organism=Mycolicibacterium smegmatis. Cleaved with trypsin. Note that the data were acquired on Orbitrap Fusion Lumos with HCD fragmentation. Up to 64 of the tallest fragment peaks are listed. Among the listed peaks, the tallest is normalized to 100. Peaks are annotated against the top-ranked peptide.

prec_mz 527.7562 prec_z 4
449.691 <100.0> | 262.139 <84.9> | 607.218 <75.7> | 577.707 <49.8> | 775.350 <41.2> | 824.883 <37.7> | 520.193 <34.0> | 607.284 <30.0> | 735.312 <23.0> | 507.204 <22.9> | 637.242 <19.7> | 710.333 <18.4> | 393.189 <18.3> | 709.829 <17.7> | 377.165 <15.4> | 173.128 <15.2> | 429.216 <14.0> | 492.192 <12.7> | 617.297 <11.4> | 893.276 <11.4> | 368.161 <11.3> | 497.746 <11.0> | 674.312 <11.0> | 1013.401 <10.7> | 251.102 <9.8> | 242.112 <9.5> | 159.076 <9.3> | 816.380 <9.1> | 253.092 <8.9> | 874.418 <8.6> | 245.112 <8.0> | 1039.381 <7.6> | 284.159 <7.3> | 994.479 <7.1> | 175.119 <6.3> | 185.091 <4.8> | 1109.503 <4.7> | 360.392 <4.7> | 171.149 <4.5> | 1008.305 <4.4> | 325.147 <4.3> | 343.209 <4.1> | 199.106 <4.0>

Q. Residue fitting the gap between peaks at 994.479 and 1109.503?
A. Delta = 115.024; match: aspartate (D) (residue mass 115.027).

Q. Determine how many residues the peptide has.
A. Residues: 19.

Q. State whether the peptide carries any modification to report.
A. No, none.

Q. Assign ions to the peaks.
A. 175.119 y1 +R | 393.189 y3 +SM | 607.284 y5 +VD | 429.216 y7(2+) +HI | 994.479 y8 +H | 497.746 y8(2+) | 1109.503 y9 +D | 674.312 y11(2+) +TH | 709.829 y12(2+) +A | 775.350 y13(2+) +M | 824.883 y14(2+) +V | 874.418 y15(2+) +V | 159.076 b2 +TG | 242.112 b3-H2O | 710.333 y12(2+) 13C

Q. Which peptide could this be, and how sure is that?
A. TGTTVVMATHDHHIVDSMR
Assignment confidence: 99%